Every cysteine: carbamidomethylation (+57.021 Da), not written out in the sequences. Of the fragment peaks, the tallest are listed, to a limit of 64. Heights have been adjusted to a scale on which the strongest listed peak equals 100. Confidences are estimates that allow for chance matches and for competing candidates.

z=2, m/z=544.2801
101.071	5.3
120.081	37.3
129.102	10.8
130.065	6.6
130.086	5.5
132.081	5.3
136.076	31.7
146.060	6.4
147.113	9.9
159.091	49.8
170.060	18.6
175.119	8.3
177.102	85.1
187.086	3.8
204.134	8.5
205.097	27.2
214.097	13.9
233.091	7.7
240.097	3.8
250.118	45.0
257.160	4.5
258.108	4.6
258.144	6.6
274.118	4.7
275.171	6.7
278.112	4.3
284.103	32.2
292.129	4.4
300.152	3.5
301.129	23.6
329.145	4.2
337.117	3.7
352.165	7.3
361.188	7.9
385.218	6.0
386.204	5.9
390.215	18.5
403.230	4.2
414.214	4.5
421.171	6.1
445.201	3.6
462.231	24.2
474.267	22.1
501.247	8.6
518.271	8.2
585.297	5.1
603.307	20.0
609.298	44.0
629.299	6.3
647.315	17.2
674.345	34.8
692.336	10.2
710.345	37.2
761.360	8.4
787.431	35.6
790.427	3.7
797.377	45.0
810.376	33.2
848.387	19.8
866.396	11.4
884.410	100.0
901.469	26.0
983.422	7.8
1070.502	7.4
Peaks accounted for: 147.113: y1; 275.171: y2; 403.230: y3; 474.267: y4; 603.307: y5; 674.345: y6; 787.431: y7; 901.469: y8; 301.129: b2; 414.214: b3; 129.102: y1-H2O; 130.086: y1-NH3; 257.160: y2-H2O; 258.144: y2-NH3; 386.204: y3-NH3; 585.297: y5-H2O; 385.218: y7-H2O++; 284.103: b2-NH3; 329.145: int. EAQ; 101.071: Q immonium; 159.091: W immonium
Leading candidate: WNLAEAQQK, confident, 99%
PTMs: none | Elemental formula: C48H74N14O15 | Share of listed intensity explained: 30% | Cleavages seen: 8 of 8 | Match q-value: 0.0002 | Neutral mass: 1086.546 Da | Stretches of unproven order: none

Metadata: Protease: trypsin. Measurements were performed with Orbitrap Fusion Lumos as the instrument.